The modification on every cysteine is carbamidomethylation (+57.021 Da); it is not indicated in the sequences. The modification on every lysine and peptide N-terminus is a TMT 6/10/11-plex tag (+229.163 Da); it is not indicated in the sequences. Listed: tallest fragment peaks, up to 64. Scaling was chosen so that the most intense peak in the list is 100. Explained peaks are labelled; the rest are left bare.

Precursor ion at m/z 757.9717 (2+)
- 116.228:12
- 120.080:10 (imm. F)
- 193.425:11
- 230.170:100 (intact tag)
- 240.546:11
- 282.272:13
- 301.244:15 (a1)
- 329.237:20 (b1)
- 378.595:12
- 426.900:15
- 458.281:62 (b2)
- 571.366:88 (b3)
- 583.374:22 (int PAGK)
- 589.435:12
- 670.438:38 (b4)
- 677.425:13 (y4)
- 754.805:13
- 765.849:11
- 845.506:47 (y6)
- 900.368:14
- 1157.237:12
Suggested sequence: VELVPAGKPF
Probability correct: 99%
Other candidates: none in contention
Modified residues: only the fixed ones
Elemental formula: C67[13C]8H121N13[15N]2O17
Cleavages seen: 5 of 9
Protein match: Activin receptor type-1B (ACVR1B, P36896)
Residues: 73-82
Observed mass: 1513.929 Da
Termini: one end was not made by the enzyme

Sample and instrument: The sample comes from Homo sapiens. The sample: material: lysate mix of HEK293, K-562, HepG2 cells and placenta; method: kinobeads pull-down, TMT labelled. The sample was digested using trypsin.